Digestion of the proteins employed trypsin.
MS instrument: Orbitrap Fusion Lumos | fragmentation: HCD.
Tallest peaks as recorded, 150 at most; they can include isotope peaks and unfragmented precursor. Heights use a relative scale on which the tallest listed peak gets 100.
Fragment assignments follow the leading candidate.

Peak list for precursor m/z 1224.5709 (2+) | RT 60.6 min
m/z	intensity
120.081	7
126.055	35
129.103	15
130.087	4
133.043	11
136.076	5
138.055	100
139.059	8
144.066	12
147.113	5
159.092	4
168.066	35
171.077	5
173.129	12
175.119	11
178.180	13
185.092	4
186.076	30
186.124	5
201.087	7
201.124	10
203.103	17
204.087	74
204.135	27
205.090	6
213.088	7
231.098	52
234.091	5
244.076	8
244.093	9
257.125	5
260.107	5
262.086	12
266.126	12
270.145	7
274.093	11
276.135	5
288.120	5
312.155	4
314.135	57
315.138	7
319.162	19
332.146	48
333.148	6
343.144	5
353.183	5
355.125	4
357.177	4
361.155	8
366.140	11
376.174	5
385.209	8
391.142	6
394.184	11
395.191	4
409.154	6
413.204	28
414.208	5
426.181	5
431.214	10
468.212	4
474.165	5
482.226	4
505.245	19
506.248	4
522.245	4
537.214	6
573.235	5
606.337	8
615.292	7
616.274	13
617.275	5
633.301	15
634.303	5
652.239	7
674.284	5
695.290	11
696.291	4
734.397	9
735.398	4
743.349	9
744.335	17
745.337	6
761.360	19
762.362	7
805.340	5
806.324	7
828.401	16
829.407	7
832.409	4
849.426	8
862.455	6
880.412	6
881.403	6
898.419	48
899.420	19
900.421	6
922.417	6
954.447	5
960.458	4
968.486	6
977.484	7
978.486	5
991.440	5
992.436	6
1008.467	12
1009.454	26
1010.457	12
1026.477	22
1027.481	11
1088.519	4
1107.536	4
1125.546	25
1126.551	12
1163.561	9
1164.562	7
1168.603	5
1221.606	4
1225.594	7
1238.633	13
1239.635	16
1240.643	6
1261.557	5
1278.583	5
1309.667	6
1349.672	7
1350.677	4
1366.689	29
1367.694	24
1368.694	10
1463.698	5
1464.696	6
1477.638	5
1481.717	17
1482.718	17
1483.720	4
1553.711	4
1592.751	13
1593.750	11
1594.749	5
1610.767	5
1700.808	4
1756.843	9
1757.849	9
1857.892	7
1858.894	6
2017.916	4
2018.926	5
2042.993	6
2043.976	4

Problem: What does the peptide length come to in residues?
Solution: Peptide length = 21 residues.

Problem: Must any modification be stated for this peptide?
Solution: Yes. The peptide carries the following: carbamidomethylation on C5.

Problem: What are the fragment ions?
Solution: 147.113 -> y1; 204.135 -> y2; 319.162 -> y3; 505.245 -> y4; 633.301 -> y5; 761.360 -> y6; 898.419 -> y7; 1026.477 -> y8; 1125.546 -> y9; 1238.633 -> y10; 1309.667 -> y11; 1366.689 -> y12; 1481.717 -> y13; 1756.843 -> y15; 1857.892 -> y16; 2017.916 -> y17; 231.098 -> b2; 332.146 -> b3; 431.214 -> b4; 129.103 -> y1-H2O; 130.087 -> y1-NH3; 186.124 -> y2-H2O; 615.292 -> y5-H2O; 616.274 -> y5-NH3; 743.349 -> y6-H2O; 744.335 -> y6-NH3; 880.412 -> y7-H2O; 1008.467 -> y8-H2O; 1107.536 -> y9-H2O; 1221.606 -> y10-NH3; 1349.672 -> y12-NH3; 1463.698 -> y13-H2O; 1464.696 -> y13-NH3; 1592.751 -> y14-NH3; 213.088 -> b2-H2O; 314.135 -> b3-H2O; 413.204 -> b4-H2O; 573.235 -> b5-H2O; 674.284 -> b6-H2O; 203.103 -> a2; 173.129 -> int(TV-CO); 201.124 -> int(TV); 234.091 -> int(C[+57.0215]T-CO); 244.076 -> int(C[+57.0215]T-H2O); 244.093 -> int(QD); 257.125 -> int(QQ); 260.107 -> int(VC[+57.0215]); 262.086 -> int(C[+57.0215]T); 266.126 -> int(QH); 276.135 -> int(FQ); 343.144 -> int(TVC[+57.0215]-H2O); 357.177 -> int(DGAL); 361.155 -> int(TVC[+57.0215]); 391.142 -> int(C[+57.0215]TF-H2O); 394.184 -> int(QHQ); 409.154 -> int(C[+57.0215]TF); 522.245 -> int(QHQQ); 537.214 -> int(C[+57.0215]TFQ); 120.081 -> imm F; 133.043 -> imm C(cam); 159.092 -> imm W; 315.138 -> b3-H2O isotope; 333.148 -> b3 isotope; 395.191 -> int(QHQ) isotope; 414.208 -> b4-H2O isotope; 506.248 -> y4 isotope; 617.275 -> y5-NH3 isotope; 634.303 -> y5 isotope; 745.337 -> y6-NH3 isotope; 762.362 -> y6 isotope; 899.420 -> y7 isotope; 900.421 -> y7 2nd isotope; 1027.481 -> y8 isotope; 1126.551 -> y9 isotope; 1239.635 -> y10 isotope; 1240.643 -> y10 2nd isotope; 1350.677 -> y12-NH3 isotope; 1367.694 -> y12 isotope; 1368.694 -> y12 2nd isotope; 1482.718 -> y13 isotope; 1483.720 -> y13 2nd isotope; 1593.750 -> y14-NH3 isotope; 1594.749 -> y14-NH3 2nd isotope; 1757.849 -> y15 isotope; 1858.894 -> y16 isotope; 2018.926 -> y17 isotope

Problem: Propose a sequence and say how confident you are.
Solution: TETVC[+57.0215]TFQDGALVQHQQWDGK (confidence 0.99)